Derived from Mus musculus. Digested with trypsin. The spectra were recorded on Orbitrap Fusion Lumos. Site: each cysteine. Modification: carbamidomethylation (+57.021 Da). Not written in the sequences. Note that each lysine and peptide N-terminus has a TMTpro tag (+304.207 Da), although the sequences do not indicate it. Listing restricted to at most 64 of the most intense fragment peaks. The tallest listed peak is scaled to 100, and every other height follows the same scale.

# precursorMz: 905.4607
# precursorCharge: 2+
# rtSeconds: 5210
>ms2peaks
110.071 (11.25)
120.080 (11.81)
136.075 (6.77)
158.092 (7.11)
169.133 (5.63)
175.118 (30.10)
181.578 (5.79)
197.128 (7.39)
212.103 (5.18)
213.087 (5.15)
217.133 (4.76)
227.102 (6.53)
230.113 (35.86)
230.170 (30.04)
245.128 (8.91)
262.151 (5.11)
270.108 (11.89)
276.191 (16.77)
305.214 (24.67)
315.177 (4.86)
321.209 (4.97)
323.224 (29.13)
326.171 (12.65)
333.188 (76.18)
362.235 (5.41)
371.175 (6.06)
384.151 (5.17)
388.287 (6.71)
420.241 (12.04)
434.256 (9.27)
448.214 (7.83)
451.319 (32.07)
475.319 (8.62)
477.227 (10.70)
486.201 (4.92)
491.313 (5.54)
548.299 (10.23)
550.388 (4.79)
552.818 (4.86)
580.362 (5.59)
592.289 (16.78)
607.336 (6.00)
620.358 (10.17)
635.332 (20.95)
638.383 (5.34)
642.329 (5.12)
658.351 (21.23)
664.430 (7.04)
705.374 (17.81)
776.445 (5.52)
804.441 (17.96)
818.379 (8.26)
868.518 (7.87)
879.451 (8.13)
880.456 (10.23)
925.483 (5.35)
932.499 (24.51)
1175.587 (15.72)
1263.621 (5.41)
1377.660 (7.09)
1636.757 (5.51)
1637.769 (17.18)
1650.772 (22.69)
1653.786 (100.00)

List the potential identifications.
ENSPFLCPLDASR (99%)

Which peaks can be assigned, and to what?
175.118  y1
262.151  y2
333.188  y3
448.214  y4
658.351  y6
818.379  y7
1175.587  y10
434.256  b1
548.299  b2
635.332  b3
879.451  b5
158.092  y1-NH3
315.177  y3-H2O
607.336  a3
326.171  int(PLD)
371.175  int(LCP)
486.201  int(CPLD)
120.080  immonium F
305.214  intact tag

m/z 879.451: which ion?
m/z 879.451 is labelled b5, which refers to the first 5 residues (ENSPF), charge 1+.